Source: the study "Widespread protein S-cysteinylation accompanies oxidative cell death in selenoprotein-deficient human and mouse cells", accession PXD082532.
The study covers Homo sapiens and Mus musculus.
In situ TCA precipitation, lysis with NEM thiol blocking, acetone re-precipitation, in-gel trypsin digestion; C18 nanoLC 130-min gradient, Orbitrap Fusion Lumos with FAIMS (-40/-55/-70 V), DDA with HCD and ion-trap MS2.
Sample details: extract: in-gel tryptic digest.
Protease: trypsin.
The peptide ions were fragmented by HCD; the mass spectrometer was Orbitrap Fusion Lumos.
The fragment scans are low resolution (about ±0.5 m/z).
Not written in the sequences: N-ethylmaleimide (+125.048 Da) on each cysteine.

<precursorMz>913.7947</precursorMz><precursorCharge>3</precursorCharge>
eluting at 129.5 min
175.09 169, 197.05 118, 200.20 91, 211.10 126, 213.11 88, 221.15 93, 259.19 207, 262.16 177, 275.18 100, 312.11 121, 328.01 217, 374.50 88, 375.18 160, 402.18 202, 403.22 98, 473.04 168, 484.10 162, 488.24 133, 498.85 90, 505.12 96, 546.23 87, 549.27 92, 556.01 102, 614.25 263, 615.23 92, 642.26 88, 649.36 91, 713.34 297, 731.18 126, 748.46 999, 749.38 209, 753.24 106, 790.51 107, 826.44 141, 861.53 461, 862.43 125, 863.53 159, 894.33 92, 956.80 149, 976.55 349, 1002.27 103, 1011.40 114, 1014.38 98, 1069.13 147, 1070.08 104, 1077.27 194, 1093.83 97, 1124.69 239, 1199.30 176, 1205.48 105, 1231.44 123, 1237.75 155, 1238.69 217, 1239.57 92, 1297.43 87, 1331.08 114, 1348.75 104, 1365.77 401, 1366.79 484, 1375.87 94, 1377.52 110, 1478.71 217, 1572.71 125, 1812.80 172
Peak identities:
175.09: y1 +R
262.16: y2 +S
375.18: y3 +I
488.24: y4 +L
748.46: y6 +PY
861.53: y7 +L
976.55: y8 +D
1237.75: y10 +NF
1365.77: y11 +Q
1478.71: y12 +I
1812.80: y15 +GYN
1014.38: y17(2+) +IT
402.18: b3 +[Acetyl]-IMD
614.25: b5 +PD
713.34: b6 +V
826.44: b7 +I
259.19: a2
615.23: b5 iso1
749.38: y6 iso1
862.43: y7 iso1
Proposed sequence: [Acetyl]-IMDPDVITGYNIQNFDLPYLISR
Estimated confidence: 85%
Modifications: acetylation on the N-terminus; Calculated mass: 2738.3626 Da; Precursor error: -0.1 ppm; Bond coverage: 15 of 22; Source protein: DNA polymerase delta catalytic subunit (POLD1, P28340); Residues: 387-409; Taxon: Homo sapiens